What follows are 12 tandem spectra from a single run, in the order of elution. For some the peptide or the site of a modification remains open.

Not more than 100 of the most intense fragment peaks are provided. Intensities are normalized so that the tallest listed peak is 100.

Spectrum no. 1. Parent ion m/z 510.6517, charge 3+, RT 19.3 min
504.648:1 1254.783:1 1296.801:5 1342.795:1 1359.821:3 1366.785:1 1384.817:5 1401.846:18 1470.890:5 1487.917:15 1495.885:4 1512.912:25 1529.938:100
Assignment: no peptide assigned
Observed mass: 1528.933 Da

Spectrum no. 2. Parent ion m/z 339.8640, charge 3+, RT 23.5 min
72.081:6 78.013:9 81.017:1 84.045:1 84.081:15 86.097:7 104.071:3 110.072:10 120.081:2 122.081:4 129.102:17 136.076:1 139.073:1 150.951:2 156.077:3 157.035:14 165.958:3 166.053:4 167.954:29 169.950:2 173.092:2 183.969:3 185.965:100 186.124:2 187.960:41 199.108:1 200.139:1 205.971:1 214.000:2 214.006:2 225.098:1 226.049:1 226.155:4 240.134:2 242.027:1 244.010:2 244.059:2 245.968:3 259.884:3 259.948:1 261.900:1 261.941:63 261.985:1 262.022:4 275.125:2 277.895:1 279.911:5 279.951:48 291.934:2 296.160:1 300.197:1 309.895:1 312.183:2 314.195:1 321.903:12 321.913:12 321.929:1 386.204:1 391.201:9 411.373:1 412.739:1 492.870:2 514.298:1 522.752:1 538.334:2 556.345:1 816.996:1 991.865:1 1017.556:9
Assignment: AGKEKLPKM(+15.99)
Assignment confidence: very likely
Molecular formula: C44H80N12O13S; Bonds covered: 4 of 8; Observed mass: 1016.570 Da
Marked peaks: immonium K-17 at 84.081, y3 at 391.201, immonium L/I at 86.097, y1 at 166.053, b3-18^2+ at 120.081, b3-17 at 240.134, b5 at 514.298, b4 at 386.204, b6^2+ at 314.195, immonium E-18 at 84.045

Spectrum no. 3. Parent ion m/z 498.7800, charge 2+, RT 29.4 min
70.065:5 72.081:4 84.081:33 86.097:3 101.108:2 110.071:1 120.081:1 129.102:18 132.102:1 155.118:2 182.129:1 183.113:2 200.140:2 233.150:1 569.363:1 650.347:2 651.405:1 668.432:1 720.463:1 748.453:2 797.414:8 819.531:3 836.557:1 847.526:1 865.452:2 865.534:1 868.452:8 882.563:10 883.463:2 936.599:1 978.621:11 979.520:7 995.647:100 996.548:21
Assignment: KAFSRSSTL
Assignment confidence: very likely
Molecular formula: C43H73N13O14; Bonds covered: 5 of 8; Observed mass: 995.545 Da
Marked peaks: immonium K-17 at 84.081, parent at 996.548, y8 at 868.452, y7 at 797.414, immonium L/I at 86.097, y6 at 650.347, b2-17 at 183.113, b2 at 200.140, b8 at 865.452, a1 at 101.108, immonium F at 120.081, y1 at 132.102, y2 at 233.150, b2-18 at 182.129

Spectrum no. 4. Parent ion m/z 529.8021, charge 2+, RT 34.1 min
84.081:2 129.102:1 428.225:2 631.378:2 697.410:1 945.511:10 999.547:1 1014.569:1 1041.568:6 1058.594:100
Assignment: RAAEIRETL
Assignment confidence: very likely
Molecular formula: C44H79N15O15; Bonds covered: 2 of 8; Observed mass: 1057.590 Da
Marked peaks: parent at 1058.594, b4 at 428.225, y5 at 631.378, b6 at 697.410

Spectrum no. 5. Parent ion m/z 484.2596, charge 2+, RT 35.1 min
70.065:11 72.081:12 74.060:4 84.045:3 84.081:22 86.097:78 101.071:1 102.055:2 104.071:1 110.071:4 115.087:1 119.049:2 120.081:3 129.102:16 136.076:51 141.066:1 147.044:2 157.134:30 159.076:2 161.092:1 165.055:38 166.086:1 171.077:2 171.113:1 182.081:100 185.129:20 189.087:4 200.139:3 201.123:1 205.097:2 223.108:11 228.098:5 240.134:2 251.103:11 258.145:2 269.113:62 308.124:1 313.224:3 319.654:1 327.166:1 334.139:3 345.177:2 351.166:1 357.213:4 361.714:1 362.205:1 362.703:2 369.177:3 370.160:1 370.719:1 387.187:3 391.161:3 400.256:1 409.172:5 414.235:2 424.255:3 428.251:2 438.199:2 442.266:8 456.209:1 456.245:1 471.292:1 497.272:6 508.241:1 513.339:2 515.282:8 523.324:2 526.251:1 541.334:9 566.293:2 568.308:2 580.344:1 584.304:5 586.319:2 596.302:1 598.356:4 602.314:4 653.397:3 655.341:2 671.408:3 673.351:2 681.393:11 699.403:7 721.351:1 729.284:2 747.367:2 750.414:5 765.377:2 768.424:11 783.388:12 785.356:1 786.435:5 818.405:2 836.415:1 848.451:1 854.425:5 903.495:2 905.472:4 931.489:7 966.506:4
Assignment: LAKEVGTSY
Assignment confidence: near certain
Molecular formula: C43H70N10O15; Bonds covered: 8 of 8; Observed mass: 966.505 Da
Marked peaks: y1 at 182.081, immonium L/I at 86.097, y2 at 269.113, immonium Y at 136.076, a2 at 157.134, immonium K-17 at 84.081, b2 at 185.129, immonium V at 72.081, y7 at 783.388, b8-18 at 768.424, y2-18 at 251.103, b7-18 at 681.393, b5 at 541.334, b4 at 442.266, b7 at 699.403, y8 at 854.425, b8 at 786.435, y4-18 at 409.172, b6 at 598.356, immonium T at 74.060, int. TS at 189.087, int. KEV at 357.213, b4-18 at 424.255, int. AK at 200.139, immonium E-18 at 84.045, a7 at 671.408, b3 at 313.224, int. EVGT at 387.187, int. KE-18 at 240.134, int. KE at 258.145, int. TS-18 at 171.077, a5 at 513.339, int. KEVG at 414.235, b5-18 at 523.324, immonium E at 102.055, y7-18 at 765.377, int. AKEV at 428.251, int. VGTS at 345.177, int. GT at 159.076, int. TS-28 at 161.092, y5-18 at 508.241, b6-18 at 580.344, y5 at 526.251, int. GT-18 at 141.066, y3 at 370.160, y8-18 at 836.415

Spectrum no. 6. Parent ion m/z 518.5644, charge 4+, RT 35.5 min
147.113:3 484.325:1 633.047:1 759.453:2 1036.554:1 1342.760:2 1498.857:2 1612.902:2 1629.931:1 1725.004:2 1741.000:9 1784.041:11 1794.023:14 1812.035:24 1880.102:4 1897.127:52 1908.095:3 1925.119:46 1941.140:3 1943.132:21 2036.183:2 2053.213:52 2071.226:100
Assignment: IRTLLQARNFERNKAIK
Assignment confidence: very likely
Molecular formula: C91H159N31O24; Bonds covered: 7 of 16; Observed mass: 2070.228 Da
Marked peaks: parent at 2071.226, a16 at 1897.127, b16 at 1925.119, b15 at 1812.035, b15-18 at 1794.023, y15-18 at 1784.041, b14 at 1741.000, b16-17 at 1908.095, y1 at 147.113, b11 at 1342.760, b12 at 1498.857, b13 at 1612.902, b4 at 484.325

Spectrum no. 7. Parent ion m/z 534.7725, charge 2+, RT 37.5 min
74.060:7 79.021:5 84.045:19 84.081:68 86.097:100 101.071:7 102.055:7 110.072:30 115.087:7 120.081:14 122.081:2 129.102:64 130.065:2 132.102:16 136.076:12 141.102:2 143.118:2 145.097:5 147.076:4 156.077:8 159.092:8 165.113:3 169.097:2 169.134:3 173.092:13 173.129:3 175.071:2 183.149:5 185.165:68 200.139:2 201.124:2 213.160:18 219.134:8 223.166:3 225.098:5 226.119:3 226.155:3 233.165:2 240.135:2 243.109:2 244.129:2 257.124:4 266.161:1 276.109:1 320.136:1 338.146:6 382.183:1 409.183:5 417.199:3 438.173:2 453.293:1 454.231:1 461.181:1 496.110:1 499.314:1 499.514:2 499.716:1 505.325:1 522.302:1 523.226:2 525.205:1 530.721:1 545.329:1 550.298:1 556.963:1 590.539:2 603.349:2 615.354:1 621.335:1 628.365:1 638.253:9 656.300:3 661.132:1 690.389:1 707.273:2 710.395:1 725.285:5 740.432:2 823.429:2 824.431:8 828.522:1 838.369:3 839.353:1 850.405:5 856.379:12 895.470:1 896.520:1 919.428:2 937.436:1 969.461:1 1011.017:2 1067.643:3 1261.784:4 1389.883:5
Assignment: VIAEHANDSL
Assignment confidence: near certain
Molecular formula: C45H73N13O17; Bonds covered: 7 of 9; Observed mass: 1067.530 Da
Marked peaks: immonium L/I at 86.097, a2 at 185.165, immonium H at 110.072, immonium E-18 at 84.045, b2 at 213.160, y1 at 132.102, y8 at 856.379, y2 at 219.134, immonium E at 102.055, int. AEH at 338.146, int. AEHA at 409.183, b8 at 850.405, y6 at 656.300, y8-18 at 838.369, int. HAND at 438.173, y2-18 at 201.124, b9-18 at 919.428, y8-17 at 839.353, b6 at 621.335, int. AEH-18 at 320.136, b9 at 937.436, b5 at 550.298, y9 at 969.461, a5 at 522.302

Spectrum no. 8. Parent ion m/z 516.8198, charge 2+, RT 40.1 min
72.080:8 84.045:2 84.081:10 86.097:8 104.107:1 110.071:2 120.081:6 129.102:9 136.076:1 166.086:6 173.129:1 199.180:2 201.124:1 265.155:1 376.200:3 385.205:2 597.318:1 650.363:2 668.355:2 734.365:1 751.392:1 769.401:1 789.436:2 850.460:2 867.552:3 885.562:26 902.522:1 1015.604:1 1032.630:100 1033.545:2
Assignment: IIRGGLTRF
Assignment confidence: very likely
Molecular formula: C47H81N15O11; Bonds covered: 2 of 8; Observed mass: 1031.625 Da
Marked peaks: parent at 1032.630, immonium L/I at 86.097, y1 at 166.086, immonium F at 120.081, b8 at 867.552, a2 at 199.180, y6 at 650.363, y7-17 at 789.436, y8-17 at 902.522

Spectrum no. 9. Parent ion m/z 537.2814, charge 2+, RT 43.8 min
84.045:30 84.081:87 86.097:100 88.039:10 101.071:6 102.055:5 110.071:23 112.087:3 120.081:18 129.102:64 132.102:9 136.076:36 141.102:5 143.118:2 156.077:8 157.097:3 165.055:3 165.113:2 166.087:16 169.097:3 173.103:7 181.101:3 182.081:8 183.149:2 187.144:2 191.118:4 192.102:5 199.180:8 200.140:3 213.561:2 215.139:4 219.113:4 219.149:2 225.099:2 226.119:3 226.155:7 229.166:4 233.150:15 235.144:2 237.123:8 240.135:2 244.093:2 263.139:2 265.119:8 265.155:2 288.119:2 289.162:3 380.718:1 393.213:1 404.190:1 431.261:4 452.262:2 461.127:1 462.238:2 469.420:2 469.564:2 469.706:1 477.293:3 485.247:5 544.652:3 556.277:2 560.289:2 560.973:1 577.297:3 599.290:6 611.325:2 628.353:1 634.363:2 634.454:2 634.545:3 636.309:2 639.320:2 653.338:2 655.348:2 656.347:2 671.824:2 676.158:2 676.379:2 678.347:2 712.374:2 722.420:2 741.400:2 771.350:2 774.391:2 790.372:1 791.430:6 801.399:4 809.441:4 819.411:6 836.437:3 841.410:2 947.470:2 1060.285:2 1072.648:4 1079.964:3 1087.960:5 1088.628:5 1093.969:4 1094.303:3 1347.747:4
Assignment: YTKYVGETL
Assignment confidence: near certain
Molecular formula: C50H76N10O16; Bonds covered: 7 of 8; Observed mass: 1072.548 Da
Marked peaks: immonium L/I at 86.097, immonium K-17 at 84.081, immonium Y at 136.076, immonium E-18 at 84.045, y2 at 233.150, y1 at 132.102, a2 at 237.123, b2 at 265.119, y7-18 at 791.430, immonium E at 102.055, y7 at 809.441, y2-18 at 215.139, b5 at 655.348, b7 at 841.410, b4 at 556.277, b6 at 712.374, int. GET at 288.119, b3 at 393.213

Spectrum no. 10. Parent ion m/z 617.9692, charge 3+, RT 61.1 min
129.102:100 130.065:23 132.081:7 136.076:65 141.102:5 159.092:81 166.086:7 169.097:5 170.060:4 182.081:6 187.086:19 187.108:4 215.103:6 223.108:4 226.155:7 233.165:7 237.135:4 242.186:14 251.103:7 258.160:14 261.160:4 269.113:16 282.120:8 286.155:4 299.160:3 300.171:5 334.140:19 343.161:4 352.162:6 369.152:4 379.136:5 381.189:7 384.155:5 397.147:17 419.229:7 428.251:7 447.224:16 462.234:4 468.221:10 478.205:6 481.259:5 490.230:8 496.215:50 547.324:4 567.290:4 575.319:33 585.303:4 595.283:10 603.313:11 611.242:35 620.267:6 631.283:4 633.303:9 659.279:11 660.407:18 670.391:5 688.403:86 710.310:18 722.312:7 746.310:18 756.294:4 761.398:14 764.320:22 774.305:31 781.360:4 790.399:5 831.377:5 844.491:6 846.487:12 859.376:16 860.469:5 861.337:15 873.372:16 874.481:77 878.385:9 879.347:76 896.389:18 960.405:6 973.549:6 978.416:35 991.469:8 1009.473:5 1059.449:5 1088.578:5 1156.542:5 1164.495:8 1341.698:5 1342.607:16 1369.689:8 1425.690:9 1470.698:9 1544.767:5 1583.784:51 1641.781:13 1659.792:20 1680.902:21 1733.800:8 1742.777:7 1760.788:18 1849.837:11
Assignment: LKGEFIWVDGSHVDYS
Assignment confidence: near certain
Molecular formula: C86H122N20O26; Bonds covered: 10 of 15; Observed mass: 1850.886 Da
Marked peaks: b6 at 688.403, immonium W at 159.092, b7 at 874.481, y8 at 879.347, immonium Y at 136.076, b14 at 1583.784, y9 at 978.416, b5 at 575.319, y7 at 764.320, int. GEF at 334.140, y7-18 at 746.310, a6 at 660.407, int. DGSH at 397.147, y2 at 269.113, int. GEFI at 447.224, y8-18 at 861.337, b2 at 242.186, int. WV-28 at 258.160, a7 at 846.487, int. GSH at 282.120, y10 at 1164.495, b12 at 1369.689, y2-18 at 251.103, int. FI-28 at 233.165, b4 at 428.251, int. GSHV at 381.189, y5 at 620.267, b8 at 973.549, y9-18 at 960.405, int. VD at 215.103, int. HVD at 352.162, b3-18^2+ at 141.102, int. IW at 300.171, b6-18 at 670.391, a12 at 1341.698, b9 at 1088.578, a5 at 547.324, int. KGEF at 462.234, int. WV at 286.155, int. FI at 261.160, int. HV at 237.135, int. VD-28 at 187.108

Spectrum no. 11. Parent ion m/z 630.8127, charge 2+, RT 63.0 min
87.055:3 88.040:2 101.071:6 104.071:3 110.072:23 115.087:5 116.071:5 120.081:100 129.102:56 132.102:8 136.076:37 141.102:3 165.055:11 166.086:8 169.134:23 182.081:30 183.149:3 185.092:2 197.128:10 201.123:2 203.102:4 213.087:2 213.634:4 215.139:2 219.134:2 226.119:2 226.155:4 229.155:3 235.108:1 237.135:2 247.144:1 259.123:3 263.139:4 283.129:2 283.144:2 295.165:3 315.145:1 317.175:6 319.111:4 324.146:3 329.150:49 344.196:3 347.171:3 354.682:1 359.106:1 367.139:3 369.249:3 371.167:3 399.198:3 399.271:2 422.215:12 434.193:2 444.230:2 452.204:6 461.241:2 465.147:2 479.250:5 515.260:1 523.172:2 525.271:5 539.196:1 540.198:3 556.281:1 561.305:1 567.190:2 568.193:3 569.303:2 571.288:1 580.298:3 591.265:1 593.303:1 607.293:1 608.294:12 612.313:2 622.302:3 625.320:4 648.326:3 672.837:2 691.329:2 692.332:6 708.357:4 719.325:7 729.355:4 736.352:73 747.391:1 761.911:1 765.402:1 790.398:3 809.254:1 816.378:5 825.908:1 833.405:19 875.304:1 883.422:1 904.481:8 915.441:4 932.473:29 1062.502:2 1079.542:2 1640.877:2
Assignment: NAVHWQPVFY
Assignment confidence: near certain
Molecular formula: C62H81N15O14; Bonds covered: 6 of 9; Observed mass: 1259.611 Da
Marked peaks: immonium F at 120.081, b6 at 736.352, y2 at 329.150, immonium Y at 136.076, y1 at 182.081, b8 at 932.473, immonium H at 110.072, int. PV-28 at 169.134, b7 at 833.405, b5 at 608.294, b4 at 422.215, int. PV at 197.128, a8 at 904.481, b6-17 at 719.325, immonium Q at 101.071, int. HWQ at 452.204, y4 at 525.271, b7-17 at 816.378, a6 at 708.357, b8-17 at 915.441, int. PVF at 344.196, a5 at 580.298, a1 at 87.055, parent-17^2+ at 622.302, int. HW at 324.146, int. QP at 226.119, b9 at 1079.542, int. VH at 237.135, int. VF at 247.144, b5-17 at 591.265, int. WQ at 315.145

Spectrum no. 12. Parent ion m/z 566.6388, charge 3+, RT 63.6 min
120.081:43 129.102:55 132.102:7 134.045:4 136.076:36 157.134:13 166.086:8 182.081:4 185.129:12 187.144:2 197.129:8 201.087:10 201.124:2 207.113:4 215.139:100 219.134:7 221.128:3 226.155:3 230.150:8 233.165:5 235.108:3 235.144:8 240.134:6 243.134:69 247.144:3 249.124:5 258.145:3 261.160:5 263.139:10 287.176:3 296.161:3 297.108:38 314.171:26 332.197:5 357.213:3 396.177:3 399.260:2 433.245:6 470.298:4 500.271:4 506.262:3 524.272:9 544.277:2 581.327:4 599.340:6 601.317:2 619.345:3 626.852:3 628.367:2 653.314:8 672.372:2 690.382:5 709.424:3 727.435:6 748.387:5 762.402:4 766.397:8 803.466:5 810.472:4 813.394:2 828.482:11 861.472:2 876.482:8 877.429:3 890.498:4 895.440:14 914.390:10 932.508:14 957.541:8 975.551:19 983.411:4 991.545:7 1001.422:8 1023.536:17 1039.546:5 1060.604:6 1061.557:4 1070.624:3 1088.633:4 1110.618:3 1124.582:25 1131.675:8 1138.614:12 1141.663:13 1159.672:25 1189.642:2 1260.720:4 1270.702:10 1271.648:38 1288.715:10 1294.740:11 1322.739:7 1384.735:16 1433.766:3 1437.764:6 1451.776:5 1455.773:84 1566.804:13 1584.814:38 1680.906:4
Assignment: LEALFTKELEKVYD
Assignment confidence: near certain
Molecular formula: C79H124N16O25; Bonds covered: 13 of 13; Observed mass: 1696.895 Da
Marked peaks: a2 at 215.139, y12 at 1455.773, b2 at 243.134, immonium F at 120.081, y10 at 1271.648, y2 at 297.108, y13 at 1584.814, immonium Y at 136.076, b3 at 314.171, y9 at 1124.582, y8 at 1023.536, y11 at 1384.735, y7 at 895.440, b8 at 932.508, y13-18 at 1566.804, int. AL-28 at 157.134, int. AL at 185.129, int. VY at 263.139, int. EA at 201.087, y4 at 524.272, y6 at 766.397, y5 at 653.314, int. VY-28 at 235.144, int. TK at 230.150, int. KE-18 at 240.134, int. ALFT at 433.245, y12-18 at 1437.764, int. ALF at 332.197, int. LF at 261.160, int. LF-28 at 233.165, int. FT at 249.124, b7 at 803.466, y6-18 at 748.387, y1 at 134.045, int. LEKV at 470.298, int. KELE at 500.271, y3 at 396.177, int. EKV at 357.213, int. FT-28 at 221.128, y7-18 at 877.429, b3-18 at 296.161, y4-18 at 506.262, int. KE at 258.145

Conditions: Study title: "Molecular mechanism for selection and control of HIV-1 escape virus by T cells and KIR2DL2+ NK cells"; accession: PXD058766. The study's record names Homo sapiens and Human immunodeficiency virus 1. HLA class I-peptide complexes immunoprecipitated with W6/32 from infected cells, acid-eluted, RP-HPLC pre-fractionated into odd/even pools; nanoLC C18 60 min gradient, Q Exactive HF-X DDA, HCD. Sample details: strain: CD4.221-C*12:02; material: B lymphoblastoid cells; treatment: HIV-1 NL4-3 PolV472A infection; genotype: virus Pol V472A mutant; time: 3 days post infection; extract: HLA class I peptides (W6/32 immunoprecipitation); fraction: even fraction pool. Digestion enzyme: none used.